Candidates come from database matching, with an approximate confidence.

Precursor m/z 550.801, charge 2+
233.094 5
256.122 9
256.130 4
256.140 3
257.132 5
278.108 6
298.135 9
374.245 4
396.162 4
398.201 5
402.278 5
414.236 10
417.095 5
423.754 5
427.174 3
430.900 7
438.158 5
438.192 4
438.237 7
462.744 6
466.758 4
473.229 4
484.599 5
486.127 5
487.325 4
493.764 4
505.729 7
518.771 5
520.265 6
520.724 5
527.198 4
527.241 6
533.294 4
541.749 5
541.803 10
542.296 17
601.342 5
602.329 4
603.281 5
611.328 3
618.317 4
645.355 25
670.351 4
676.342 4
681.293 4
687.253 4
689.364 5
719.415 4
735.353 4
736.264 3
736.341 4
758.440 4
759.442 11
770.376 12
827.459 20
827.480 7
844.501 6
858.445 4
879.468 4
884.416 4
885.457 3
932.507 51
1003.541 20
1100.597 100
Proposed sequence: PASSINEAIAK
Est. probability: 99%
Competing matches: nothing close
Molecular formula: C47H81N13O17 | Share of listed intensity explained: 55% | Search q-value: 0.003 | Source protein: DUF4199 domain-containing protein (SAMN05444388_10391, A0A1M5KIG0) | Peptide ends: one end was not made by the enzyme
Peak labels:
ion	m/z
parent	1100.597
y9	932.507
y6	645.355
y10	1003.541
y8-H2O	827.459
parent-NH3++	542.296
b8	770.376
y8-H2O++	414.236
parent-H2O++	541.803
b5-H2O	438.237
y4	402.278
y9++	466.758
y7	758.440
y10-NH3++	493.764
b3	256.130

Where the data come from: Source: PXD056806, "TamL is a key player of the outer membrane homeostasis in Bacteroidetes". The sample under study is from Flavobacterium johnsoniae. The sample: medium: CYE medium. Digest: trypsin. Instrument: timsTOF Pro.